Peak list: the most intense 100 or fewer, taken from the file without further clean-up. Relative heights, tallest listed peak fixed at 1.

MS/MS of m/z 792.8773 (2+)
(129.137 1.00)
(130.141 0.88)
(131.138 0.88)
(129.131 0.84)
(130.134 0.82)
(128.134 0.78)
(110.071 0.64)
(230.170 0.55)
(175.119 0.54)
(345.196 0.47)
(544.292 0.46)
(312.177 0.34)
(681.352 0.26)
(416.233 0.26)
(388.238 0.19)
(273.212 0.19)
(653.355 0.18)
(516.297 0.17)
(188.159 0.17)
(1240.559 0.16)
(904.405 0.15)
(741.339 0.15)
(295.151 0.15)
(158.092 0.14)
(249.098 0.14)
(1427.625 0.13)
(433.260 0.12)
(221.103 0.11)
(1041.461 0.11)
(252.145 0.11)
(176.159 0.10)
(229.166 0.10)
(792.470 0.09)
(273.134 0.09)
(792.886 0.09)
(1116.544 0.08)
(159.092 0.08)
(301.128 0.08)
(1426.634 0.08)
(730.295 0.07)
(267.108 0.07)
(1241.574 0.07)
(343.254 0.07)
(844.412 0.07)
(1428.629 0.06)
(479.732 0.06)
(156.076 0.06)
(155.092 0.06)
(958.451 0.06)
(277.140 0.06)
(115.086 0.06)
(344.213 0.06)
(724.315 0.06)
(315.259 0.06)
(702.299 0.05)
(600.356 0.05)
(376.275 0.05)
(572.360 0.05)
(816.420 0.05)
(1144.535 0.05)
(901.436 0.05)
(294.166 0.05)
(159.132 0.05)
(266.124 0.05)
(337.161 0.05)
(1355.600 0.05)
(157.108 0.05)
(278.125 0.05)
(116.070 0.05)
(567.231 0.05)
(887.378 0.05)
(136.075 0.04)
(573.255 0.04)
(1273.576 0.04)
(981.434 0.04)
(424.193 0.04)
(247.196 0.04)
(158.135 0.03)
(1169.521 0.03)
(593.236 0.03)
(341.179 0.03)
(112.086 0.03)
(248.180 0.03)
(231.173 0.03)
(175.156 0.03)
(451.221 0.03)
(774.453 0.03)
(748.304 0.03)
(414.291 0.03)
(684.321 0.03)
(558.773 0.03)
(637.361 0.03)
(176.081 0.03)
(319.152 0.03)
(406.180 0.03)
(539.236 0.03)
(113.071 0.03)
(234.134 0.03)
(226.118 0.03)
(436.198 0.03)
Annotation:
175.12: y1
312.18: y2
684.32: y5
741.34: y6
904.41: y7
1041.46: y8
1169.52: y9
1240.56: y10
345.20: b1
416.23: b2
544.29: b3
681.35: b4
844.41: b5
901.44: b6
451.22: b6^2
958.45: b7
479.73: b7^2
1144.54: b8
1273.58: b9
157.11: y1-18
158.09: y1-17
294.17: y2-18
295.15: y2-17
424.19: y3-17
724.32: y6-17
887.38: y7-17
388.24: a2
516.30: a3
653.36: a4
816.42: a5
1116.54: a8
249.10: int(EH-18)
266.12: int(QH)
267.11: int(EH)
273.13: int(HY-28)
301.13: int(HY)
337.16: int(AQH)
110.07: imm H
112.09: imm R-17
136.08: imm Y
159.09: imm W
230.17: whole tag
128.13: tag reporter
129.13: tag reporter
129.14: tag reporter
130.13: tag reporter
130.14: tag reporter
131.14: tag reporter
231.17: whole tag isotope
Sequence: [TMT6plex]-DAQHYGGWEHR (prob. 99%)
PTMs: a TMT 6/10/11-plex tag on the N-terminus | Calculated mass: 1583.7432 Da | Share of listed intensity explained: 79% | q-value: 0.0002 | Protein's organism: Homo sapiens | Residues whose order the peaks leave open: none

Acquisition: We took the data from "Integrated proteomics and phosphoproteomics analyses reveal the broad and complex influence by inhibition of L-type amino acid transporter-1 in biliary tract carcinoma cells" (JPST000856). Sample source (organism): Homo sapiens. Recorded for this sample: strain: KKU-213; material: biliary tract cancer cells; extract: whole proteome. Proteins were subjected to digestion with trypsin. The mass spectrometer was Q Exactive.